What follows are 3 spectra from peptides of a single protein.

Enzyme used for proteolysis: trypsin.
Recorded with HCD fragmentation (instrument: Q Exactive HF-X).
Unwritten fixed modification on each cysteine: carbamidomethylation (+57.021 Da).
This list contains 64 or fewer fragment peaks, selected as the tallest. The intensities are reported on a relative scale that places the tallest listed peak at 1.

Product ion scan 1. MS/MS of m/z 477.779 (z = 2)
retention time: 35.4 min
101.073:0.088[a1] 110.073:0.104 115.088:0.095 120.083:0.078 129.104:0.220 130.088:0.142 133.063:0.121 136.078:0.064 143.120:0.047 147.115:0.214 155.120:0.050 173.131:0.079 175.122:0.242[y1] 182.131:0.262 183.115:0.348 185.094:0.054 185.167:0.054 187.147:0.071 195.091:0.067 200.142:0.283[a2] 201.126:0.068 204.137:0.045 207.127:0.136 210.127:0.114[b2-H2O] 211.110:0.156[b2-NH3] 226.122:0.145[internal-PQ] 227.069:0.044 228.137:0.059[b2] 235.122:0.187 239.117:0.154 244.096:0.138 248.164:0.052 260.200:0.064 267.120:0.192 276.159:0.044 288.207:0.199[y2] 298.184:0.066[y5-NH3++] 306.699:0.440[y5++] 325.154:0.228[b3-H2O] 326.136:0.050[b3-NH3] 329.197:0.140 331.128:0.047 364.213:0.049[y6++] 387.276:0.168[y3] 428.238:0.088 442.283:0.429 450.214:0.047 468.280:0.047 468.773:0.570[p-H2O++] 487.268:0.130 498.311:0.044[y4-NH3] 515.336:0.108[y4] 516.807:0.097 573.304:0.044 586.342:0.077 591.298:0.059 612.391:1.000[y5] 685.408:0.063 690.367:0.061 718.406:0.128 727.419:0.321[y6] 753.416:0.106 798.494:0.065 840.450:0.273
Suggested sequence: QVDPQVLR
How sure: 0.99

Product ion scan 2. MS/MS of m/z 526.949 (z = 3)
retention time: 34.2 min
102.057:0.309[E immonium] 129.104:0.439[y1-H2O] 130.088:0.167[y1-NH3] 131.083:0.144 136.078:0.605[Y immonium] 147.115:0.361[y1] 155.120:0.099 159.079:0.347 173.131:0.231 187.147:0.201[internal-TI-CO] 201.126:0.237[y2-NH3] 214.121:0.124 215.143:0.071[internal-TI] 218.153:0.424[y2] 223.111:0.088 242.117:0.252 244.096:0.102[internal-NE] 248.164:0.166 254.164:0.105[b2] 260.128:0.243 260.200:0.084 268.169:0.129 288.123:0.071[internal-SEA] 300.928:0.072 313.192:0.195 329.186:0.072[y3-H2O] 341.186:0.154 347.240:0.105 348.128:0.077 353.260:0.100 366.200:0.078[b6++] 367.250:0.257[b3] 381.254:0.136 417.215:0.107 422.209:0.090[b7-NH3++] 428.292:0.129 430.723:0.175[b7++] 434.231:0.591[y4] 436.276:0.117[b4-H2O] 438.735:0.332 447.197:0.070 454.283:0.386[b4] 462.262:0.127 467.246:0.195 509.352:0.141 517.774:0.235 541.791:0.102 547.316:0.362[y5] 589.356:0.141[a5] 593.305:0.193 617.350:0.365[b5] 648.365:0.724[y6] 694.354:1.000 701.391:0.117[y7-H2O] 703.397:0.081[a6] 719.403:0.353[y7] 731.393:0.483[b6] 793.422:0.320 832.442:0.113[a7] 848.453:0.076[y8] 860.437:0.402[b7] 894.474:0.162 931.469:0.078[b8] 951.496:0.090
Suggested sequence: RPISYNEATISEAK
How sure: 0.99
Likely also present: TGTVTMDVTK (2+, m/z 526.78): b2 159.079, y2 248.164, b3 260.128, y4 462.262, y5 593.305, y6 694.354, y7 793.422, y8 894.474, y9 951.496

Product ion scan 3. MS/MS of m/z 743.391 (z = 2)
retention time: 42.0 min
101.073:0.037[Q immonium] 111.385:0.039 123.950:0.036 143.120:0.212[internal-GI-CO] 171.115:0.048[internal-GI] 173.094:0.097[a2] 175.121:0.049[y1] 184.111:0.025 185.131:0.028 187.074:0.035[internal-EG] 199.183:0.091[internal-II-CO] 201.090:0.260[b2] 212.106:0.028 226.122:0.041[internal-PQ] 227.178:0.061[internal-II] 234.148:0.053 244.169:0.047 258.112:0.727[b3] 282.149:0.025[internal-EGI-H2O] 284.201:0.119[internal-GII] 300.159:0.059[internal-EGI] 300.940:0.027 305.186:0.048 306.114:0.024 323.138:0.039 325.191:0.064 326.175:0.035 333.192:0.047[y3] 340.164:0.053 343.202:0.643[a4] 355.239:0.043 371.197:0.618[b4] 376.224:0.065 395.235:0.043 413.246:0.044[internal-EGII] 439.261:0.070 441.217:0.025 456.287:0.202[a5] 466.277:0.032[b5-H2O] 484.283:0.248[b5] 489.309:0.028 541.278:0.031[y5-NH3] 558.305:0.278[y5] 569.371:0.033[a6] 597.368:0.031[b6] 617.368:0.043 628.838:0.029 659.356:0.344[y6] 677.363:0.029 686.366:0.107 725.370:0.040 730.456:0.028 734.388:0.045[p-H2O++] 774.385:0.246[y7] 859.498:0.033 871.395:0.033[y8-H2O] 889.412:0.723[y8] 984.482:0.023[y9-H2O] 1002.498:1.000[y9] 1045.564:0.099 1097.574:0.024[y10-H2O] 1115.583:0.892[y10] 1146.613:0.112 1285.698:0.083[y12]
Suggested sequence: AEGIIIDDTPQGTR
How sure: 0.99

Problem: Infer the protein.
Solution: Cysteine--tRNA ligase (cysS, A0AAW9JV84, Carnobacterium maltaromaticum).

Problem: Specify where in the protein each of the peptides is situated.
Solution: QVDPQVLR (286-293), RPISYNEATISEAK (303-316), AEGIIIDDTPQGTR (452-465).

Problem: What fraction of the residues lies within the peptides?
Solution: Together they cover 36 out of 469 residues (8%).